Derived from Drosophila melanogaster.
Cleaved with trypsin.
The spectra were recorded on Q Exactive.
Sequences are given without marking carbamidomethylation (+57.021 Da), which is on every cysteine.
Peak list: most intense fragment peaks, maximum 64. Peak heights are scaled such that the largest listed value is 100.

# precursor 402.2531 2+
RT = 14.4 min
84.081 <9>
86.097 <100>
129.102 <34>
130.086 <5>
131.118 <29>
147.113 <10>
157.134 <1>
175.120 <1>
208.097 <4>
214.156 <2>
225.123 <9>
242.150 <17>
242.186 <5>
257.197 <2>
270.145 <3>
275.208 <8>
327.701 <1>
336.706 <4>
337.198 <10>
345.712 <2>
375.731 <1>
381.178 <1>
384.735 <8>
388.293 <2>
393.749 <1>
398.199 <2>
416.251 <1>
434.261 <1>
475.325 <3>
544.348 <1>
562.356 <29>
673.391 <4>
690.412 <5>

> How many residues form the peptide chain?
Residues: 7.

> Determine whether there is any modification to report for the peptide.
Negative.

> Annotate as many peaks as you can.
147.113 -> y1 +K, 275.208 -> y2 +K, 388.293 -> y3 +L, 475.325 -> y4 +S, 562.356 -> y5 +S, 690.412 -> y6 +Q, 345.712 -> y6 2+, 242.150 -> b2 +LQ, 129.102 -> y1-H2O, 130.086 -> y1-NH3, 257.197 -> y2-H2O, 544.348 -> y5-H2O, 673.391 -> y6-NH3, 336.706 -> y6-H2O 2+, 337.198 -> y6-NH3 2+, 225.123 -> b2-NH3, 214.156 -> a2, 242.186 -> LK internal, 416.251 -> SSLK internal, 84.081 -> imm K-NH3, 86.097 -> imm L/I

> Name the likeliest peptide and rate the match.
1. LQSSLKK (99%)

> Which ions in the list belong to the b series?
b2.

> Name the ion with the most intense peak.
The peak at m/z 86.097 is the ion imm L/I, which here means the immonium ion of leucine or isoleucine.